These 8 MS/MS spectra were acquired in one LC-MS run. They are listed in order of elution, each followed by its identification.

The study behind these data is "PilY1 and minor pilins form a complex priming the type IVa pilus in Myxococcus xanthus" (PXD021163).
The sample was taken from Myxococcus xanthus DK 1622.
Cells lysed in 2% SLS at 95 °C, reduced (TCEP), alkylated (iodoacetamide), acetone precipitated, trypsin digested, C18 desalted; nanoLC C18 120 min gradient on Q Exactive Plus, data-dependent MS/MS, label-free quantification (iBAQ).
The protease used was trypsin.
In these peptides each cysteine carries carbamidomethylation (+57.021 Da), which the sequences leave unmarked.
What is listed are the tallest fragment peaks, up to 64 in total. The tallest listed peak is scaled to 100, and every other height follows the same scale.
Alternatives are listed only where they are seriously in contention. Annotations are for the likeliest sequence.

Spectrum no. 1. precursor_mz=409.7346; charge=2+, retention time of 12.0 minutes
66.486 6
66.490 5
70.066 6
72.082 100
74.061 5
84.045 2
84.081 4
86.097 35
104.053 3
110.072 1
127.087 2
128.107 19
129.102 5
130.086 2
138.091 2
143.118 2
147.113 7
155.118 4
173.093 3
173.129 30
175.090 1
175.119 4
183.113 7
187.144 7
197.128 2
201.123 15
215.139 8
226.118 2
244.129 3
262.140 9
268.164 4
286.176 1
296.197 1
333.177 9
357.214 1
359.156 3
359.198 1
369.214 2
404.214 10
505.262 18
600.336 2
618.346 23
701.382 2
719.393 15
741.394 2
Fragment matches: 72.08 -> immonium V, 74.06 -> immonium T, 84.08 -> immonium K-NH3, 86.10 -> immonium L/I, 129.10 -> y1-H2O, 130.09 -> y1-NH3, 147.11 -> y1, 173.09 -> int(TA), 173.13 -> a2, 183.11 -> b2-H2O, 187.14 -> int(TL-CO), 197.13 -> int(TL-H2O), 201.12 -> b2, 215.14 -> int(TL), 244.13 -> y2-H2O, 262.14 -> y2, 268.16 -> int(LTA-H2O), 286.18 -> int(LTA), 296.20 -> b3-H2O, 333.18 -> y3, 357.21 -> int(LTAA), 359.16 -> int(TAAD), 404.21 -> y4, 505.26 -> y5, 600.34 -> y6-H2O, 618.35 -> y6, 701.38 -> y7-H2O, 719.39 -> y7
Sequence: VTLTAADK
Probability correct: 99%
Lower-ranked matches: none found
Modifications: none
Cleavages seen: 7 of 7
Order taken from the database: none

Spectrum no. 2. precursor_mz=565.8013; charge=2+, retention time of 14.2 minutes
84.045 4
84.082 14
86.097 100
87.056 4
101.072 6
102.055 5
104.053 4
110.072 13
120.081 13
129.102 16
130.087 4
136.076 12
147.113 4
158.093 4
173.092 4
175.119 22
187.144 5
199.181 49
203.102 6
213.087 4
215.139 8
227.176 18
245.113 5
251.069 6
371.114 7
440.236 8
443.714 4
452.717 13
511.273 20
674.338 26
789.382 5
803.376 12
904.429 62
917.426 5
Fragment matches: 84.05 -> immonium E-H2O, 86.10 -> immonium L/I, 101.07 -> immonium Q, 102.06 -> immonium E, 110.07 -> immonium H, 136.08 -> immonium Y, 158.09 -> y1-NH3, 175.12 -> y1, 187.14 -> int(LT-CO), 199.18 -> a2, 215.14 -> int(LT), 227.18 -> b2, 440.24 -> y3, 443.71 -> y7-H2O++, 452.72 -> y7++, 511.27 -> y4, 674.34 -> y5, 803.38 -> y6, 904.43 -> y7
Sequence: LLTEYAHQR
Probability correct: 99%
Lower-ranked matches: none found
Modifications: none
Cleavages seen: 6 of 8
Order taken from the database: H7-Q8

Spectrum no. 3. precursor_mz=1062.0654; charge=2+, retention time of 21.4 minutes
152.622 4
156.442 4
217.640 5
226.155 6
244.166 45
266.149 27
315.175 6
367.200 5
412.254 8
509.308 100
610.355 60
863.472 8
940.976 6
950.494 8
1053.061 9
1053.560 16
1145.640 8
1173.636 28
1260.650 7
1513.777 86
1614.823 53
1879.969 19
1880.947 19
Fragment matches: 226.16 -> y2-H2O, 244.17 -> y2, 266.15 -> int(PAP), 315.18 -> b3, 367.20 -> int(TPPA), 412.25 -> y4, 509.31 -> y5, 610.36 -> y6, 863.47 -> b9, 950.49 -> y9, 1053.06 -> precursor-H2O++, 1053.56 -> precursor-NH3++, 1145.64 -> a13, 1173.64 -> b13, 1260.65 -> y13, 1513.78 -> b16, 1614.82 -> b17, 1879.97 -> b20
Sequence: ASRPAPSPVPAAAPQDTPPAPK
Probability correct: 90%
Lower-ranked matches: none found
Modifications: none
Cleavages seen: 7 of 21
Order taken from the database: A1-R3, P4-V9, P10-A13, P14-D16, P19-A20, P21-K22

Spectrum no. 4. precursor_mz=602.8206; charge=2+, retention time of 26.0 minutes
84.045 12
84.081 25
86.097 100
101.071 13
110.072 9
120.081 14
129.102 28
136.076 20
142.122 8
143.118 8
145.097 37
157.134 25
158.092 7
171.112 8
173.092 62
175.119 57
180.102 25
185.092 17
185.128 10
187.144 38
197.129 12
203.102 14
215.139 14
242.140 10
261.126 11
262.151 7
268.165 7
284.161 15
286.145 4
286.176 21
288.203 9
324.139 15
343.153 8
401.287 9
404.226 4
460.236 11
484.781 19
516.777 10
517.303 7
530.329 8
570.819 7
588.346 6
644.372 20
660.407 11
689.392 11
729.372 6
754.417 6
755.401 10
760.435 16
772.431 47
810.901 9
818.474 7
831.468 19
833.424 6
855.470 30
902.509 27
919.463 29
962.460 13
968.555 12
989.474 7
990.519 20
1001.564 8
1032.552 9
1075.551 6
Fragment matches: 84.05 -> immonium E-H2O, 86.10 -> immonium L/I, 101.07 -> immonium Q, 145.10 -> a2, 157.13 -> int(AL-CO), 158.09 -> y1-NH3, 173.09 -> b2, 175.12 -> y1, 185.13 -> int(AL), 261.13 -> int(LM[Oxidation]), 268.17 -> b3-H2O, 286.18 -> b3, 288.20 -> y2, 401.29 -> y3, 460.24 -> y7++, 484.78 -> y8-CH4SO++, 516.78 -> y8++, 530.33 -> y4, 570.82 -> precursor-CH4SO++, 644.37 -> y5, 754.42 -> y6-H2O, 755.40 -> y6-NH3, 772.43 -> y6, 855.47 -> y7-CH4SO, 919.46 -> y7, 968.56 -> y8-CH4SO, 1032.55 -> y8
Sequence: TALM[Oxidation]QNELIR
Probability correct: 99%
Lower-ranked matches: none found
Modifications: oxidation on M4
Cleavages seen: 8 of 9
Order taken from the database: T1-A2

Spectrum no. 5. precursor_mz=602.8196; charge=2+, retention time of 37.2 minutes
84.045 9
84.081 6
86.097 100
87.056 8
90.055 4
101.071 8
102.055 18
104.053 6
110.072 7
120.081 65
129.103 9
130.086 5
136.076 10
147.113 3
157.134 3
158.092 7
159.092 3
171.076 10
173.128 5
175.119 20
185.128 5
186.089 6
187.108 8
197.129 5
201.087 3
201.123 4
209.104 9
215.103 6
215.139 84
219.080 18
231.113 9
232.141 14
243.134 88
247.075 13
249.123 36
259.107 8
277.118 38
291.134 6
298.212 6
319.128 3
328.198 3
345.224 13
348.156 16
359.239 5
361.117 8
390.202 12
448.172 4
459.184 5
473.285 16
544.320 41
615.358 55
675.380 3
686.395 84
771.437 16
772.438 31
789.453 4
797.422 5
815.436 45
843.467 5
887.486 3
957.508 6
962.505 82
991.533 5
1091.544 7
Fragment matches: 84.05 -> immonium E-H2O, 86.10 -> immonium L/I, 101.07 -> immonium Q, 102.06 -> immonium E, 120.08 -> immonium F, 158.09 -> y1-NH3, 175.12 -> y1, 201.09 -> int(EA), 215.14 -> a2, 232.14 -> y2, 243.13 -> b2, 249.12 -> int(EF-CO), 259.11 -> int(EF-H2O), 277.12 -> int(EF), 328.20 -> y3-NH3, 345.22 -> y3, 348.16 -> int(FEA), 390.20 -> b3, 473.29 -> y4, 544.32 -> y5, 615.36 -> y6, 686.40 -> y7, 797.42 -> y8-H2O, 815.44 -> y8, 962.51 -> y9, 1091.54 -> y10
Sequence: LEFEAAAQLGR
Probability correct: 99%
Lower-ranked matches: none found
Modifications: none
Cleavages seen: 10 of 10
Order taken from the database: none

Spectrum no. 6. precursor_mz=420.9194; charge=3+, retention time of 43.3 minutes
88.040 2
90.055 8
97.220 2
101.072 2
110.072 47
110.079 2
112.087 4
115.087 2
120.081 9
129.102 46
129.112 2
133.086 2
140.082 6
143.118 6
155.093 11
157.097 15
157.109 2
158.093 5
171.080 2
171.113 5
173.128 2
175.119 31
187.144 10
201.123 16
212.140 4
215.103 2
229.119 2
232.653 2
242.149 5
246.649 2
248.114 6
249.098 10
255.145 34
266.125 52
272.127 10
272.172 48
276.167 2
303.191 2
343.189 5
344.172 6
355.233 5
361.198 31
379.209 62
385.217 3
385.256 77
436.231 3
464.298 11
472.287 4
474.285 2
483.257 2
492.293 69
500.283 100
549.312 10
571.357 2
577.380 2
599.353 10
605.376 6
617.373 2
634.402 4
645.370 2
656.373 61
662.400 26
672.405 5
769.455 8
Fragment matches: 88.04 -> immonium D, 101.07 -> immonium Q, 110.07 -> immonium H, 112.09 -> immonium R-NH3, 129.10 -> int(GV-CO), 129.11 -> immonium R, 143.12 -> int(LG-CO), 157.10 -> int(GV), 157.11 -> y1-H2O, 158.09 -> y1-NH3, 171.11 -> int(LG), 175.12 -> y1, 201.12 -> int(DL-CO), 215.10 -> int(VD), 229.12 -> int(DL), 242.15 -> int(QL), 246.65 -> b4++, 248.11 -> b2-H2O, 249.10 -> b2-NH3, 255.15 -> y2-NH3, 266.13 -> b2, 272.13 -> int(GVD), 272.17 -> y2, 303.19 -> b5++, 355.23 -> int(QLL), 361.20 -> b3-H2O, 379.21 -> b3, 385.26 -> y3, 464.30 -> a4, 474.29 -> b4-H2O, 483.26 -> y4-NH3, 492.29 -> b4, 500.28 -> y4, 577.38 -> a5, 599.35 -> y5, 605.38 -> b5, 634.40 -> a6, 645.37 -> b6-NH3, 656.37 -> y6, 662.40 -> b6, 769.46 -> y7
Sequence: HQLLLGVDLPR
Probability correct: 99%
Lower-ranked matches: none found
Modifications: none
Cleavages seen: 9 of 10
Order taken from the database: H1-Q2

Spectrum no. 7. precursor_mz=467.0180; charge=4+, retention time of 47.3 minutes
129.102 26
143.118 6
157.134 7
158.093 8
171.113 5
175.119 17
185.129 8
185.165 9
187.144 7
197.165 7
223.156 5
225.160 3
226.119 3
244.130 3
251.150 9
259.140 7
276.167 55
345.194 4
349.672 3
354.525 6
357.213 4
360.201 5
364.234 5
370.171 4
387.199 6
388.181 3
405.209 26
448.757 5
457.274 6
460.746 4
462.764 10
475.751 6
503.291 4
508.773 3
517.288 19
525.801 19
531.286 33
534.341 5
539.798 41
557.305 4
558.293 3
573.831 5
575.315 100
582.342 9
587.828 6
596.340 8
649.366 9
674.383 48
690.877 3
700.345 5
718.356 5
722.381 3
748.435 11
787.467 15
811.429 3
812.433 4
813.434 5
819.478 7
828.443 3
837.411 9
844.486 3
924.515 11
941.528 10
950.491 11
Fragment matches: 143.12 -> int(GL-CO), 158.09 -> y1-NH3, 171.11 -> int(GL), 175.12 -> y1, 223.16 -> int(LH-CO), 225.16 -> b2-NH3, 244.13 -> int(DK), 251.15 -> int(LH), 259.14 -> y2-NH3, 276.17 -> y2, 349.67 -> b6-NH3++, 357.21 -> b3, 360.20 -> b9+++, 364.23 -> int(LLH), 387.20 -> y3-H2O, 388.18 -> y3-NH3, 405.21 -> y3, 462.76 -> y8++, 531.29 -> b9-NH3++, 539.80 -> b9++, 557.31 -> y5-H2O, 558.29 -> y5-NH3, 575.32 -> y5, 587.83 -> b10-NH3++, 596.34 -> b10++, 674.38 -> y6, 690.88 -> y12++, 787.47 -> y7, 812.43 -> y14++, 828.44 -> b7, 941.53 -> b8
Sequence: KLDKDDLLHLVGLETR
Probability correct: 99%
Lower-ranked matches: none found
Modifications: none
Cleavages seen: 11 of 15
Order taken from the database: K1-L2, D5-L7, G12-L13

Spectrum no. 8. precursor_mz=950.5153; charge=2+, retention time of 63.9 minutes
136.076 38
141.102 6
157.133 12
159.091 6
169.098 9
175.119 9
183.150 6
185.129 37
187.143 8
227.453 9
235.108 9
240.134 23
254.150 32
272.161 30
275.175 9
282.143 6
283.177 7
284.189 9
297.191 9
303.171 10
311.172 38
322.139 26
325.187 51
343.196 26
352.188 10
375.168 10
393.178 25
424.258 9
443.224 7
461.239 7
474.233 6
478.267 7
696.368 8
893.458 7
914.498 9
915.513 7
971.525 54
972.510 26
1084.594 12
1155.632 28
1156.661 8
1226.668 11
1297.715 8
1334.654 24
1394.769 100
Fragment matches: 136.08 -> immonium Y, 141.10 -> int(PA-CO), 157.13 -> a2, 159.09 -> immonium W, 169.10 -> int(PA), 185.13 -> b2, 235.11 -> int(AY), 240.13 -> int(PAA), 254.15 -> b3-H2O, 272.16 -> b3, 311.17 -> int(PAAA), 322.14 -> int(SAY), 325.19 -> b4-H2O, 343.20 -> b4, 424.26 -> int(PAAAI), 914.50 -> y7, 971.53 -> y8, 1084.59 -> y9, 1155.63 -> y10, 1226.67 -> y11, 1297.72 -> y12, 1394.77 -> y13
Sequence: ALSAYPAAAIGPEWLLEK
Probability correct: 99%
Lower-ranked matches: none found
Modifications: none
Cleavages seen: 10 of 17
Order taken from the database: A1-L2, P12-K18